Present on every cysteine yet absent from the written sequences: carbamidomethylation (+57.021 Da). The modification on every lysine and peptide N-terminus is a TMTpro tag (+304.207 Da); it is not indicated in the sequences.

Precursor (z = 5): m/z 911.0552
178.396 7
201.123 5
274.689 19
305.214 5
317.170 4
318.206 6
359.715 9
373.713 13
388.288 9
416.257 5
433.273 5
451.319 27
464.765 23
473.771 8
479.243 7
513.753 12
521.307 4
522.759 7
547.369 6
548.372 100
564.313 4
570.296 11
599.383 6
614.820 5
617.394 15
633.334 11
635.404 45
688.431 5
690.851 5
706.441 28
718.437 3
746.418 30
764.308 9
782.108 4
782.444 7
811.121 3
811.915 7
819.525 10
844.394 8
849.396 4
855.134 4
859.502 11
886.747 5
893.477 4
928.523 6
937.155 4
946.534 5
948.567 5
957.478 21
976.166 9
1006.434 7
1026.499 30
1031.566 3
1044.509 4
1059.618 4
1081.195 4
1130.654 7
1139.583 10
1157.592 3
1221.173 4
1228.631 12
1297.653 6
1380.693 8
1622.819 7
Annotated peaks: 451.319 -> y1, 548.372 -> y2, 274.689 -> y2++, 635.404 -> y3, 318.206 -> y3++, 706.441 -> y4, 819.525 -> y5, 948.567 -> y6, 1221.173 -> y17++, 433.273 -> b1, 564.313 -> b2, 844.394 -> b4, 957.478 -> b5, 1044.509 -> b6, 1157.592 -> b7, 1228.631 -> b8, 617.394 -> y3-H2O, 688.431 -> y4-H2O, 633.334 -> b3-H3PO4, 746.418 -> b4-H3PO4, 859.502 -> b5-H3PO4, 946.534 -> b6-H3PO4, 1026.499 -> b6-H2O, 1059.618 -> b7-H3PO4, 1139.583 -> b7-H2O, 1130.654 -> b8-H3PO4, 1297.653 -> b9-H2O, 201.123 -> IS internal, 718.437 -> TPSK internal, 305.214 -> tag ion
Suggested sequence: QMS[+79.9663]IISLASMNSDCSTPSKPTSESFDLELASPK
Certainty: 99%
Calculated mass: 4550.2453 Da
Matched intensity: 65%
Neutral mass: 4550.240 Da

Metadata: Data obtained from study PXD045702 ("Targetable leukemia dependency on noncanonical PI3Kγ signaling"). organism=Homo sapiens. The sample: extract: phosphopeptide enrichment (Fe-NTA). Protease used: trypsin. Instrument: Orbitrap Fusion Lumos; fragmentation: HCD.